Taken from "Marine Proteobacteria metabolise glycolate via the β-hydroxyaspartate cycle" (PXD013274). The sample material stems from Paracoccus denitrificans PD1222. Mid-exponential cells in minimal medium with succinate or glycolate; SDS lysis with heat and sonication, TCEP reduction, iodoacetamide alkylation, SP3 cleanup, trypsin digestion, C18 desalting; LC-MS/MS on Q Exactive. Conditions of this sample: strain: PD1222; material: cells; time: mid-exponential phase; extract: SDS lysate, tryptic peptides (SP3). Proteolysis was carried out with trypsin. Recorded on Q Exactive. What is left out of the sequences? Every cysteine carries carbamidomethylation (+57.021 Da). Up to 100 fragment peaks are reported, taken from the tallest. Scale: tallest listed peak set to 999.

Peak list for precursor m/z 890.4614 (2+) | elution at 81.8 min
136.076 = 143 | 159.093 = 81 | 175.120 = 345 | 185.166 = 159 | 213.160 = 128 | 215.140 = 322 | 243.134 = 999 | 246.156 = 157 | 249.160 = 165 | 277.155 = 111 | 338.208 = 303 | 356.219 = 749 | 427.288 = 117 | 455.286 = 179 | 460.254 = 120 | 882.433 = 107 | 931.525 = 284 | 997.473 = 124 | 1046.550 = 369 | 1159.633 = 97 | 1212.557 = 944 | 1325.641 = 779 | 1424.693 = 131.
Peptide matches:
  ELLVISQDTSAYGLDR: almost certain
Molecular formula: C77H126N20O28
Precursor mass error: +1.8 ppm
Matched intensity: 80%
Bonds covered: 8 of 15
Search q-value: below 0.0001
Observed mass: 1778.908 Da
Residues whose order the peaks leave open: E1-L2, S6-Q7, T9-Y12, G13-D15
What each peak is: 136.076 is imm(Y); 175.120 is y1; 185.166 is int. LV-CO; 213.160 is int. LV; 215.140 is a2; 243.134 is b2; 338.208 is b3-H2O; 356.219 is b3; 455.286 is b4; 460.254 is y4; 882.433 is y8; 997.473 is y9; 1212.557 is y11; 1325.641 is y12; 1424.693 is y13